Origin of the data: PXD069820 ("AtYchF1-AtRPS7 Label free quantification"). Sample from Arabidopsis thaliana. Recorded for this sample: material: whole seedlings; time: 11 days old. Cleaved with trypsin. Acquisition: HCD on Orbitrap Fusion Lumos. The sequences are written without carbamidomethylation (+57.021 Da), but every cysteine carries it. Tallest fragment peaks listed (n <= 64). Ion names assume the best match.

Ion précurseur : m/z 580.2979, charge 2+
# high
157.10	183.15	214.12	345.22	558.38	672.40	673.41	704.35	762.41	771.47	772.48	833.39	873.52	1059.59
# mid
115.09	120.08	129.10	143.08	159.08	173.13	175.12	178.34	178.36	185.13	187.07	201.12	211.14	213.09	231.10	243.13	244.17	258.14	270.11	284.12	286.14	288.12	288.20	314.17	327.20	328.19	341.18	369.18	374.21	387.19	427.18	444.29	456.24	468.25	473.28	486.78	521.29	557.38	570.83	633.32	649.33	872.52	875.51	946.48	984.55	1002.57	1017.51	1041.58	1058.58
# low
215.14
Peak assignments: 115.09 a(1); 143.08 b(1); 175.12 y(1); 214.12 b(2); 327.20 b(3); 374.21 y(3); 456.24 b(4); 473.28 y(4); 633.32 y(5); 704.35 y(6); 833.39 y(7); 946.48 y(8); 1017.51 y(9)
Assignment: [Carbamyl]-VALEACVQAR
Conf.: 85%
Modifications: carbamylation on the N-terminus
Molecular formula: C47H82N16O16S
Calculated mass: 1158.5815 Da
Precursor mass error: -0.3 ppm
Matched intensity: 18%
Backbone bonds with an ion: 8 of 9
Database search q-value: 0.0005
Protein's organism: Arabidopsis thaliana
Measured neutral mass: 1158.581 Da
Order taken from the database: Q8-A9